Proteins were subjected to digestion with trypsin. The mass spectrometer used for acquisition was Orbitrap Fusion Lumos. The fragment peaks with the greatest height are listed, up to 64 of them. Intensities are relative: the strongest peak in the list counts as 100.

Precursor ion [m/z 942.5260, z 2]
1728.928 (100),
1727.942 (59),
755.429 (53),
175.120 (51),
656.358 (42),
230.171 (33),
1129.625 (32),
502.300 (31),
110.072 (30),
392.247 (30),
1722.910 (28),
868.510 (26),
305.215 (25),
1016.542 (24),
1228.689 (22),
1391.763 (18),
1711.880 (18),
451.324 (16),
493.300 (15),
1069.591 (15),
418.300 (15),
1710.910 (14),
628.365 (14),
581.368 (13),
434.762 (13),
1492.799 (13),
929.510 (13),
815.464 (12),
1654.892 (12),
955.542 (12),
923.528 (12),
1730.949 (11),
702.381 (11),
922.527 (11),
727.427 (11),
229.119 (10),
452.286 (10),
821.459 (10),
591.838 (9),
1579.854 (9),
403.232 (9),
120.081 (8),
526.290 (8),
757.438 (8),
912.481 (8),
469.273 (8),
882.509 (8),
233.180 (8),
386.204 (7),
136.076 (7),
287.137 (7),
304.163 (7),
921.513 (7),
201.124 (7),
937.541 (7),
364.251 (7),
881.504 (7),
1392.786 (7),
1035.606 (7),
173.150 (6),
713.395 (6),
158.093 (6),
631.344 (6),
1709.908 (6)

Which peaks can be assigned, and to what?
imm. Y = 136.08, y1-NH3 = 158.09, y1 = 175.12, internal-LS = 201.12, internal-EV = 229.12, y2-NH3 = 287.14, y2 = 304.16, cleaved tag = 305.22, a1 = 364.25, y3-NH3 = 386.20, b1 = 392.25, y3 = 403.23, b2 = 493.30, y4 = 502.30, a3 = 628.37, y5 = 631.34, b3 = 656.36, y6 = 702.38, b4 = 755.43, y7 = 815.46, b5 = 868.51, y8-NH3 = 912.48, y8 = 929.51, b6-H2O = 937.54, b6 = 955.54, y9 = 1016.54, b7 = 1069.59, y10 = 1129.63, y11 = 1228.69, y12 = 1391.76, y13 = 1492.80

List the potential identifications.
- [TMTpro]-STYVLSNLAEVVER (high, 99%)

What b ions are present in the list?
b1, b2, b3, b4, b5, b6 and b7.